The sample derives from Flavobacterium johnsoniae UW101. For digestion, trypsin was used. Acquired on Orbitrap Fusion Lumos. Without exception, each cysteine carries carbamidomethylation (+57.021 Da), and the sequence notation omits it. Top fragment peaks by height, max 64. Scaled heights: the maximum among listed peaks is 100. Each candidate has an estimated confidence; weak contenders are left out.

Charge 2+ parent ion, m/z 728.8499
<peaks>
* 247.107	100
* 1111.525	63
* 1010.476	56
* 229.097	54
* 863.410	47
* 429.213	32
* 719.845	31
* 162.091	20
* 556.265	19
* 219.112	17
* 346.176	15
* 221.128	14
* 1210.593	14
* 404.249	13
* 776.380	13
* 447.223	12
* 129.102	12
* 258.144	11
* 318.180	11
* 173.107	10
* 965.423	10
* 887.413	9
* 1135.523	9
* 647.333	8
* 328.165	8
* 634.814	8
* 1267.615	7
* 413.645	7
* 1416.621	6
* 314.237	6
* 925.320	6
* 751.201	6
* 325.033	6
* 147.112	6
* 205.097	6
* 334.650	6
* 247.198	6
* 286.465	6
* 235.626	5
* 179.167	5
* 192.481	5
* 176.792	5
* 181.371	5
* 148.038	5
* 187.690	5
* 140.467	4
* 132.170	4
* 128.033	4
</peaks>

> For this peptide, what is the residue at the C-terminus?
K (lysine).

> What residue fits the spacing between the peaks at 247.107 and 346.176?
Spacing 99.069 -> valine (V), residue mass 99.068.

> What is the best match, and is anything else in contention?
(ac)-FGVTFSEQDKEK 0.85

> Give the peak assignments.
[(147.112, "y1"), (404.249, "y3"), (647.333, "y5"), (776.380, "y6"), (863.410, "y7"), (1010.476, "y8"), (1111.525, "y9"), (556.265, "y9++"), (1210.593, "y10"), (1267.615, "y11"), (247.107, "b2"), (346.176, "b3"), (447.223, "b4"), (129.102, "y1-H2O"), (258.144, "y2-H2O"), (229.097, "b2-H2O"), (328.165, "b3-H2O"), (429.213, "b4-H2O"), (162.091, "a1"), (219.112, "a2"), (318.180, "a3"), (719.845, "p-H2O++")]

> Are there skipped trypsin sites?
1 skipped, after K10.

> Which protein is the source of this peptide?
Outer membrane transport energization protein ExbD (Fjoh_0492, A5FMP3), residues 95 to 106.

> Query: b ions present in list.
b2, b3 and b4.

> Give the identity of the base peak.
It is b2 at m/z 247.107: the first 2 residues (FG), charge 1+.